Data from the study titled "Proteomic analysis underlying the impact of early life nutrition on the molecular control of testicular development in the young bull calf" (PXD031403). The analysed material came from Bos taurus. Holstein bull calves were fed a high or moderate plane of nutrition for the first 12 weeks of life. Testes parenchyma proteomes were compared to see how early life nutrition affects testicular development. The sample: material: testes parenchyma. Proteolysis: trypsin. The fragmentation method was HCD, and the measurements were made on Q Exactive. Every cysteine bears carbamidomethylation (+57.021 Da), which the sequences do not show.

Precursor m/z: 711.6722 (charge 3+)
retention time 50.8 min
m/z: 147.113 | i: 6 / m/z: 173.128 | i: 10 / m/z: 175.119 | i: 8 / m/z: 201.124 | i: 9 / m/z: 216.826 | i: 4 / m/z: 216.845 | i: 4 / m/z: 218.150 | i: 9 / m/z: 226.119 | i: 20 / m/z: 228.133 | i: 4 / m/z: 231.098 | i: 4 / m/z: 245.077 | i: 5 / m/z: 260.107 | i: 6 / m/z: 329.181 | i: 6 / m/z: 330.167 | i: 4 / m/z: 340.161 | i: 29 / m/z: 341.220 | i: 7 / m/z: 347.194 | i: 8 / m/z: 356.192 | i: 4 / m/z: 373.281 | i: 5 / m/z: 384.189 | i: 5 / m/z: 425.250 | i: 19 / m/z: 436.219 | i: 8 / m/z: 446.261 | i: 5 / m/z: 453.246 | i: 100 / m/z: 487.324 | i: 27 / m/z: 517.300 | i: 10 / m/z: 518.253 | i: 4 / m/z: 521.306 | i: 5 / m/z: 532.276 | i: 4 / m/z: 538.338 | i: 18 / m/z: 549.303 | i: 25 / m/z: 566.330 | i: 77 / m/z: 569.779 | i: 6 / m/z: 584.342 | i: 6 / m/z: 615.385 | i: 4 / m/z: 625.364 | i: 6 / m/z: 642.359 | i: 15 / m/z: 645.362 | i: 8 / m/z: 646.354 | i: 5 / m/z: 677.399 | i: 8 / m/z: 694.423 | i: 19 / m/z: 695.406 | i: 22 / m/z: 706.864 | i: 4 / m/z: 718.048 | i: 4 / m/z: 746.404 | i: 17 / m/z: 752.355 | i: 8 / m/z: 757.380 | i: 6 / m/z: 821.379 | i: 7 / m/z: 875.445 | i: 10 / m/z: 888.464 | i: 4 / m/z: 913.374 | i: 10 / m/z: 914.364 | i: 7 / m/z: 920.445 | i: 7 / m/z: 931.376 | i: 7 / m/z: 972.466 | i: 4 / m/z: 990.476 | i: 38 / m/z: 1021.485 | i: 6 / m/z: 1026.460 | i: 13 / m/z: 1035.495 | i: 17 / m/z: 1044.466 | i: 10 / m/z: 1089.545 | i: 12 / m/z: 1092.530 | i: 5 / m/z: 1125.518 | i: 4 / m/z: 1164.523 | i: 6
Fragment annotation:
147.113	y1
218.150	y2
347.194	y3
446.261	y4
517.300	y5
645.362	y6
746.404	y7
875.445	y8
990.476	y9
1089.545	y10
931.376	b8
1044.466	b9
201.124	y2-NH3
329.181	y3-H2O
330.167	y3-NH3
972.466	y9-H2O
913.374	b8-H2O
914.364	b8-NH3
1026.460	b9-H2O
1125.518	b10-H2O
231.098	a2
Proposed sequence: EESKPQ[Deamidated]ACLVDETQAVEAK (90%)
Modified residues: deamidation on Q6; Calculated monoisotopic mass: 2131.9943 Da; Bond coverage: 11 of 18; Observed mass: 2131.995 Da; Order not shown by the fragments: E1-C8